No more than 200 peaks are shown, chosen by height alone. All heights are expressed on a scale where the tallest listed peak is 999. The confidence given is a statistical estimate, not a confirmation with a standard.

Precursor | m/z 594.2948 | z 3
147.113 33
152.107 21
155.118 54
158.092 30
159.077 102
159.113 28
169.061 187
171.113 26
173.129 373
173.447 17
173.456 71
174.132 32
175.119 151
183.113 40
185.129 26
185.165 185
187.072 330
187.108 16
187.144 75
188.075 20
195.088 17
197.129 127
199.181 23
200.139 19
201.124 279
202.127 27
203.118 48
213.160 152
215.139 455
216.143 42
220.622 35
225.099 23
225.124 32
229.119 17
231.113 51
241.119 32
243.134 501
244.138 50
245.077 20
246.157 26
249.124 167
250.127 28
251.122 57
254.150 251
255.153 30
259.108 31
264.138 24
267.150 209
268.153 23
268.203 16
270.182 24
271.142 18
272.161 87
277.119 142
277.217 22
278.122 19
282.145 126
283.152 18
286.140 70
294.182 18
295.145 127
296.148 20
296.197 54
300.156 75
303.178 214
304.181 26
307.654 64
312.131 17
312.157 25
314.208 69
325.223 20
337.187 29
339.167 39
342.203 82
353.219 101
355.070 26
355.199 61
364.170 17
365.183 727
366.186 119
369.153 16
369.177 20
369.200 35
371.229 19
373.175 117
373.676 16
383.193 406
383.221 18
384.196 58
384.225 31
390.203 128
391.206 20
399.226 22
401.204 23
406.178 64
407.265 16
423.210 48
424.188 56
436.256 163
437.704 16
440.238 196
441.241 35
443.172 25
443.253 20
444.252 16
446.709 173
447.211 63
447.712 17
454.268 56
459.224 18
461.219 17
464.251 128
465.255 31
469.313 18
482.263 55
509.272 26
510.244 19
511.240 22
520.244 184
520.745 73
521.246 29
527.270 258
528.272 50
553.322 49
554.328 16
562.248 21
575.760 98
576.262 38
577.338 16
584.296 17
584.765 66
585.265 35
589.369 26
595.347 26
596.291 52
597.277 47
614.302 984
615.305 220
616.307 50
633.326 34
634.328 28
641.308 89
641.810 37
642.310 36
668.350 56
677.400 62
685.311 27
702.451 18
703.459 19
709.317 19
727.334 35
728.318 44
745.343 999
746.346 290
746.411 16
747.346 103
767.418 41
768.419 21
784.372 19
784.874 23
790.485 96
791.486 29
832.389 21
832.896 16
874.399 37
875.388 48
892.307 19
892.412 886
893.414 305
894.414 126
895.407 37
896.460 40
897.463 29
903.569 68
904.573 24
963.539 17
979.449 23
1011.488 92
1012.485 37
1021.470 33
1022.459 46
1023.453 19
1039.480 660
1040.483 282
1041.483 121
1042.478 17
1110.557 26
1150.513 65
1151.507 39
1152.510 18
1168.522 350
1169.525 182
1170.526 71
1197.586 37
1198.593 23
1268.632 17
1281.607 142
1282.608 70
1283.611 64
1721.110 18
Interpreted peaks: {"175.12": "y1 +R", "246.16": "y2 +A", "303.18": "y3 +G", "440.24": "y4 +H", "220.62": "y4++", "527.27": "y5 +S", "264.14": "y5++", "614.30": "y6 +S", "307.65": "y6++", "745.34": "y7 +M", "373.18": "y7++", "892.41": "y8 +F", "446.71": "y8++", "1039.48": "y9 +F", "520.24": "y9++", "1168.52": "y10 +E", "584.77": "y10++", "1281.61": "y11 +L", "641.31": "y11++", "187.07": "b2 +EG", "300.16": "b3 +L", "401.20": "b4 +T", "158.09": "y1-NH3", "423.21": "y4-NH3", "510.24": "y5-NH3", "596.29": "y6-H2O", "597.28": "y6-NH3", "727.33": "y7-H2O", "728.32": "y7-NH3", "364.17": "y7-H2O++", "874.40": "y8-H2O", "875.39": "y8-NH3", "437.70": "y8-H2O++", "1021.47": "y9-H2O", "1022.46": "y9-NH3", "511.24": "y9-H2O++", "1150.51": "y10-H2O", "575.76": "y10-H2O++", "169.06": "b2-H2O", "282.15": "b3-H2O", "383.19": "b4-H2O", "482.26": "b5-H2O", "159.08": "a2", "272.16": "a3", "171.11": "GL internal", "173.13": "TV-CO internal", "183.11": "TV-H2O internal", "185.17": "VL-CO internal", "187.14": "LT-CO internal", "195.09": "HG internal", "197.13": "LT-H2O internal", "201.12": "TV internal", "213.16": "VL internal", "215.14": "LT internal", "225.10": "SH internal", "225.12": "LE-H2O internal", "243.13": "LE internal", "249.12": "EF-CO internal", "259.11": "EF-H2O internal", "267.15": "FF-CO internal", "277.12": "EF internal", "295.15": "FF internal", "296.20": "LTV-H2O internal", "312.13": "SSH internal", "314.21": "LTV internal", "342.20": "VLE internal", "369.15": "SSHG internal", "371.23": "GLTV internal", "390.20": "LEF internal", "406.18": "EFF-H2O internal", "424.19": "EFF internal", "443.17": "MSSH internal", "443.25": "TVLE internal", "174.13": "TV-CO internal isotope", "188.08": "b2 isotope", "202.13": "TV internal isotope", "216.14": "LT internal isotope", "244.14": "LE internal isotope", "250.13": "EF-CO internal isotope", "268.15": "FF-CO internal isotope", "278.12": "EF internal isotope", "296.15": "FF internal isotope", "304.18": "y3 isotope", "373.68": "y7++ isotope", "384.20": "b4-H2O isotope", "391.21": "LEF internal isotope", "441.24": "y4 isotope", "447.21": "y8++ isotope", "447.71": "y8++ 2nd isotope", "520.75": "y9++ isotope", "521.25": "y9++ 2nd isotope", "528.27": "y5 isotope", "576.26": "y10-H2O++ isotope", "585.27": "y10++ isotope", "615.31": "y6 isotope", "616.31": "y6 2nd isotope", "641.81": "y11++ isotope", "642.31": "y11++ 2nd isotope", "746.35": "y7 isotope", "747.35": "y7 2nd isotope", "893.41": "y8 isotope", "894.41": "y8 2nd isotope", "1023.45": "y9-NH3 isotope", "1040.48": "y9 isotope", "1041.48": "y9 2nd isotope", "1042.48": "y9 3rd isotope", "1151.51": "y10-H2O isotope", "1152.51": "y10-H2O 2nd isotope", "1169.53": "y10 isotope", "1170.53": "y10 2nd isotope", "1282.61": "y11 isotope", "1283.61": "y11 2nd isotope"}
Best match: EGLTVLEFFMSSHGAR (prob. 0.99)
Formula: C79H121N21O24S
Calculated mass: 1779.8614 Da
Precursor error: +0.7 ppm
Bond coverage: 14 of 15
Protein match: DNA-directed RNA polymerase subunit beta' (rpoC, Q8RHI7)
Position in protein: 724-739
Precursor neutral mass: 1779.863 Da

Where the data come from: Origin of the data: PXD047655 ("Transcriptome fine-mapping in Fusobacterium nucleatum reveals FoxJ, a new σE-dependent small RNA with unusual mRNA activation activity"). The sample originates from Fusobacterium nucleatum subsp. nucleatum ATCC 23726. The sample: strain: ATCC 23726; material: cells; genome: NZ_CP028109.1. For digestion, trypsin was used. Setup: Orbitrap Fusion, HCD.